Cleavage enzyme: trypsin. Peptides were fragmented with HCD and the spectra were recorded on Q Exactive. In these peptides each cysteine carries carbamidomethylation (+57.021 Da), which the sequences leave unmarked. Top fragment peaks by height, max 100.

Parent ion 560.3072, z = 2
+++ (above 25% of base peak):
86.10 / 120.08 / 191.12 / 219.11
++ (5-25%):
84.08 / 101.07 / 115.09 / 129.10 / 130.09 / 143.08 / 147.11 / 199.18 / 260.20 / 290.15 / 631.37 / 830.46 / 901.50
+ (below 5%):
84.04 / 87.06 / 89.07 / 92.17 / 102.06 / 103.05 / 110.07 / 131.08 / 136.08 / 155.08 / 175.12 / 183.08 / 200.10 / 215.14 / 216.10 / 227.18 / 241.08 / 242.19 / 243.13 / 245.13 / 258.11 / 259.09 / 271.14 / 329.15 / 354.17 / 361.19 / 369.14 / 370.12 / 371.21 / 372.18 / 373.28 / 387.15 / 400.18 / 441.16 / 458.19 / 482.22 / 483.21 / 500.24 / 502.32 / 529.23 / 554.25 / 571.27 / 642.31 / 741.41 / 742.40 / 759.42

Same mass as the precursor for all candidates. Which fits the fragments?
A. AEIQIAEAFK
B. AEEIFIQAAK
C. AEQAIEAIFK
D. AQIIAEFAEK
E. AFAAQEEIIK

Select E (AFAAQEEIIK). Per candidate, the matched b and y ions number 1 for A, 1 for B, 4 for C, 2 for D and 11 for E.

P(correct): 99%
Peaks accounted for: 84.04 imm. E-H2O | 84.08 imm. K-NH3 | 86.10 imm. L/I | 101.07 imm. Q | 102.06 imm. E | 115.09 AA-CO internal | 120.08 imm. F | 129.10 y1-H2O | 130.09 y1-NH3 | 143.08 AA internal | 147.11 y1 | 191.12 a2 | 199.18 II-CO internal | 200.10 AQ internal | 215.14 EI-CO internal | 219.11 b2 | 227.18 II internal | 241.08 EE-H2O internal | 242.19 y2-H2O | 243.13 EI internal | 258.11 QE internal | 259.09 EE internal | 260.20 y2 | 271.14 AAQ internal | 290.15 b3 | 329.15 AQE internal | 354.17 EEI-H2O internal | 361.19 b4 | 369.14 QEE-H2O internal | 371.21 y6-H2O++ | 372.18 EEI internal | 373.28 y3 | 387.15 QEE internal | 400.18 AAQE internal | 458.19 AQEE internal | 500.24 QEEI internal | 502.32 y4 | 631.37 y5 | 741.41 y6-H2O | 742.40 y6-NH3 | 759.42 y6 | 830.46 y7 | 901.50 y8